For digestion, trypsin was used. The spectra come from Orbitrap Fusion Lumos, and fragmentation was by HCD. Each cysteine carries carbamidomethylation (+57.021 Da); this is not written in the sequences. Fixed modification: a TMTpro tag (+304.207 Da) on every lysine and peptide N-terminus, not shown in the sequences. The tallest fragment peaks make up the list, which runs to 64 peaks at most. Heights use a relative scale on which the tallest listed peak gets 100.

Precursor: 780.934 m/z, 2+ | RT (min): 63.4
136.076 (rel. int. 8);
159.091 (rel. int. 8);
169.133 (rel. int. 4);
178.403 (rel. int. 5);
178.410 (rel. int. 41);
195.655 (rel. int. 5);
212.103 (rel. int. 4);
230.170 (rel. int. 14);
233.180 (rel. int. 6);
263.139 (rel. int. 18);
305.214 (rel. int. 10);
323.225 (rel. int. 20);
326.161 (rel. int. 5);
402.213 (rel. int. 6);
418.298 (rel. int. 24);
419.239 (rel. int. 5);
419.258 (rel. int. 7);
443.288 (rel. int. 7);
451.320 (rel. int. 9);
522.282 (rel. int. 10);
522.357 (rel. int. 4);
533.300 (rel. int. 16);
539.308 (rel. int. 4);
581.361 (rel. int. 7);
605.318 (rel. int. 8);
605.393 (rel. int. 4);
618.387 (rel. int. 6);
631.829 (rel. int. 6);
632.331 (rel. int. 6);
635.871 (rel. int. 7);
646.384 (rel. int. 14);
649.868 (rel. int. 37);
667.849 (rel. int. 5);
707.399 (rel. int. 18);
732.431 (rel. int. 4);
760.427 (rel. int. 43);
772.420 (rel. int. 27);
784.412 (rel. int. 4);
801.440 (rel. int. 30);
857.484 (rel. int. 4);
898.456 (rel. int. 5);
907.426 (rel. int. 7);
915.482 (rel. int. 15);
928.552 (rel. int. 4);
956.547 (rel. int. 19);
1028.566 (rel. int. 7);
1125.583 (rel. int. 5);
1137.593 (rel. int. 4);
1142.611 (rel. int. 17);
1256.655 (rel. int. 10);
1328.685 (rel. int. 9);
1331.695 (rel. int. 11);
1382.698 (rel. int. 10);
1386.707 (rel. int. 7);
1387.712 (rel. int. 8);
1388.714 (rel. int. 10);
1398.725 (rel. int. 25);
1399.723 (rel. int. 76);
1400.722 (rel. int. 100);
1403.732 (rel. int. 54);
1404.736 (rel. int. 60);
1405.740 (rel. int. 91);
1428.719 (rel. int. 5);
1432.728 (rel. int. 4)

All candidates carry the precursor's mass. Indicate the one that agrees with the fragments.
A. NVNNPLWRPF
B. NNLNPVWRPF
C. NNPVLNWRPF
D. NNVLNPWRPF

Candidate B. Matched fragment ions of the b and y series: 8 for A, 13 for B, 9 for C and 9 for D.

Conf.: 99%
Fragment annotation: 263.139 (y2 +PF); 419.239 (y3 +R); 605.318 (y4 +W); 801.440 (y6 +PV); 915.482 (y7 +N); 1028.566 (y8 +L); 419.258 (b1 +N); 533.300 (b2 +N); 646.384 (b3 +L); 760.427 (b4 +N); 857.484 (b5 +P); 956.547 (b6 +V); 649.868 (b8++ +WR); 402.213 (y3-NH3); 784.412 (y6-NH3); 898.456 (y7-NH3); 618.387 (a3); 732.431 (a4); 928.552 (a6); 772.420 (precursor-NH3++); 539.308 (int PVWR); 159.091 (immonium W); 305.214 (tag ion)